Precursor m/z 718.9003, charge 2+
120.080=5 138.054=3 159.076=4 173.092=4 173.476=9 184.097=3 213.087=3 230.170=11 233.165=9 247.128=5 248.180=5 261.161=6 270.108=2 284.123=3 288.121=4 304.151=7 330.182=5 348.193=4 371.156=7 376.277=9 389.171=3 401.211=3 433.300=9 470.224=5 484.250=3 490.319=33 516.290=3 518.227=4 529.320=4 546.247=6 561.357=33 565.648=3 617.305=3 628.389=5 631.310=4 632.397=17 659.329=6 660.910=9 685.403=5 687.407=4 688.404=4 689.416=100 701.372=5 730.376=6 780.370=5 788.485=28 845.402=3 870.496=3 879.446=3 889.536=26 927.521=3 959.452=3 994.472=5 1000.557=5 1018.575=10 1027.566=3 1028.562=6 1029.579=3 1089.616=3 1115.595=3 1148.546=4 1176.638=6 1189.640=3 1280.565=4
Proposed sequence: LFSAETVGAAGGK(tmt) 0.99
Elemental formula: C61[13C]4H106N15[15N]O20
Theoretical neutral mass: 1435.7874 Da
Precursor error: -0.9 ppm
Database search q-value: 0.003
Precursor neutral mass: 1435.786 Da
Annotated peaks:
- 689.416: y6
- 490.319: y3
- 561.357: y4
- 788.485: y7
- 889.536: y8
- 632.397: y5
- 230.170: whole tag
- 1018.575: y9
- 233.165: a2
- 433.300: y2
- 376.277: y1
- 1176.638: y11
- 261.161: b2
- 730.376: b7-H2O
- 330.182: b3-H2O
- 1000.557: y9-H2O
- 120.080: F immonium
- 348.193: b3
- 631.310: b6-H2O
- 288.121: internal SAE
- 159.076: internal SA
- 389.171: internal SAET
- 1089.616: y10
- 270.108: internal SAE-H2O

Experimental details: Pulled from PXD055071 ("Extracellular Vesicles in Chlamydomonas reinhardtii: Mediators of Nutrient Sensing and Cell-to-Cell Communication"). The sample originates from Chlamydomonas reinhardtii. Enzyme: trypsin. Instrument and fragmentation method: Orbitrap Fusion, HCD.